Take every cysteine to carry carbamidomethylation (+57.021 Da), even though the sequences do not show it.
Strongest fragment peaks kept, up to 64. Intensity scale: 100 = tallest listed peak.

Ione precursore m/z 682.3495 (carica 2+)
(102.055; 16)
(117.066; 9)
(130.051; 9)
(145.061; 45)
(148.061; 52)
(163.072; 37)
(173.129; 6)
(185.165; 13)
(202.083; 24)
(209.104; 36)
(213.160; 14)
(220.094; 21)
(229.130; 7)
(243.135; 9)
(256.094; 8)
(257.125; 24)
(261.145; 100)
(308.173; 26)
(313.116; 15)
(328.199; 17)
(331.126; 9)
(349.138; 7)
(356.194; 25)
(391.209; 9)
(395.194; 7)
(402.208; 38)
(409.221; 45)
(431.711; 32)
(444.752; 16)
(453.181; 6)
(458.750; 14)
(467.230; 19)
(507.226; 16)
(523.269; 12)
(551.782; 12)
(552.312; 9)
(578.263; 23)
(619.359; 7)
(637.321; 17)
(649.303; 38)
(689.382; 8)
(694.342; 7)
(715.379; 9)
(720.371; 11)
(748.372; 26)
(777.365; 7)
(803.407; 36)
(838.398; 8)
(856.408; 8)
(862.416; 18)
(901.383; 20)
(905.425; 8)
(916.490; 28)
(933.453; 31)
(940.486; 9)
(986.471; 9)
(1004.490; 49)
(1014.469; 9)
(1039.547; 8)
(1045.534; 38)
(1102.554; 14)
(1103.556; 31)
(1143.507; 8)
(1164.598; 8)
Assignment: VGAGAPVYM(ox)AAVLE (near certain)
PTMs: oxidation on M9
Molecular formula: C61H98N14O19S
Explained intensity: 40%
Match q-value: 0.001
Measured neutral mass: 1362.684 Da
Residues whose order the peaks leave open: V1-A5, P6-V7
Fragment assignments:
- 102.06: imm. E
- 130.05: y1-H2O
- 148.06: y1
- 243.14: y2-H2O
- 257.13: int GAGA
- 261.15: y2
- 328.20: a5
- 356.19: b5
- 453.18: int YM(ox)AA
- 507.23: int PVYM(ox)
- 552.31: b7
- 578.26: int PVYM(ox)A
- 649.30: int PVYM(ox)AA
- 715.38: b8
- 862.42: b9
- 933.45: b10
- 940.49: b11-CH4SO
- 986.47: b11-H2O
- 1004.49: b11
- 1103.56: b12

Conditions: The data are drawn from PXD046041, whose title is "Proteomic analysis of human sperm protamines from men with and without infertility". This one is from Homo sapiens. Sample conditions: material: sperm; extract: acid-extracted protamines, gel bands of protamine 1 and 2. Peptides were produced with trypsin as the protease. Note that the instrument was Orbitrap Fusion Lumos.